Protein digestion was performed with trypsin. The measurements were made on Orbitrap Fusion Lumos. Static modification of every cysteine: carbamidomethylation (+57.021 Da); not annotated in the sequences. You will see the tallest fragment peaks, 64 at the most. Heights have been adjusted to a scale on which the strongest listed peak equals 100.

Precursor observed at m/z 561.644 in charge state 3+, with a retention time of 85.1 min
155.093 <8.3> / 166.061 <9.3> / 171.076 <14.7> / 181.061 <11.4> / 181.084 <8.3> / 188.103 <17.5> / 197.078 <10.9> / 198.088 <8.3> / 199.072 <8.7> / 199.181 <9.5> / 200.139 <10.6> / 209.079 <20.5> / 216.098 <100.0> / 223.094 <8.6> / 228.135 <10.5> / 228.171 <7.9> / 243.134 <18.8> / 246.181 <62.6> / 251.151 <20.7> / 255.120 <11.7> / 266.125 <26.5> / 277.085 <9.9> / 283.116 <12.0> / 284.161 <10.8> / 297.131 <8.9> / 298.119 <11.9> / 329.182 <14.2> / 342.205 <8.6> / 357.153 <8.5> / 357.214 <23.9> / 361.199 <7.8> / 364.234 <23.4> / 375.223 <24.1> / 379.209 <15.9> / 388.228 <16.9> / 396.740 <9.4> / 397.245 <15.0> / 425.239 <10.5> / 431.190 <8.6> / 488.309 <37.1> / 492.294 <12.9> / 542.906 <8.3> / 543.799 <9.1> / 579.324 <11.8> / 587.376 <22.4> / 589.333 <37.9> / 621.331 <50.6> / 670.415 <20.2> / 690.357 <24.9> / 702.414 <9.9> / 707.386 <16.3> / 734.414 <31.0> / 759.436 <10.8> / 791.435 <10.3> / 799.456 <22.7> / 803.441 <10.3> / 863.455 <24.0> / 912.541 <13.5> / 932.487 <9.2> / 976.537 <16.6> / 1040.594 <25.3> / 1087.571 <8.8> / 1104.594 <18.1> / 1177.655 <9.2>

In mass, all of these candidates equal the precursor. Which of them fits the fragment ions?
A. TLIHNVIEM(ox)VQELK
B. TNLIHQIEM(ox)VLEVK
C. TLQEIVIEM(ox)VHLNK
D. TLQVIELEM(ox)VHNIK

Select B (TNLIHQIEM(ox)VLEVK).

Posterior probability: 99%
Peaks accounted for: y2 246.18 | y3 375.22 | y4 488.31 | y5 587.38 | y6 734.41 | y7 863.46 | y8 976.54 | y9 1104.59 | y10++ 621.33 | y13++ 791.44 | b2 216.10 | b3 329.18 | b5 579.32 | b6 707.39 | y2-H2O 228.17 | y3-H2O 357.21 | y6-CH4SO 670.42 | y7-CH4SO 799.46 | y8-CH4SO 912.54 | y9-CH4SO 1040.59 | y9-NH3 1087.57 | y9-H2O++ 543.80 | y10-CH4SO 1177.66 | y10-CH4SO++ 589.33 | y13-CH4SO++ 759.44 | b2-H2O 198.09 | b2-NH3 199.07 | b4-NH3 425.24 | b6-NH3 690.36 | b7-NH3 803.44 | b8-NH3 932.49 | a2 188.10 | internal NL-CO 200.14 | internal NL 228.14 | internal IE 243.13 | internal IH 251.15 | internal HQ 266.13 | internal EM(ox) 277.09 | internal VLE 342.21 | internal LIH 364.23 | internal IHQ 379.21 | internal LIHQ 492.29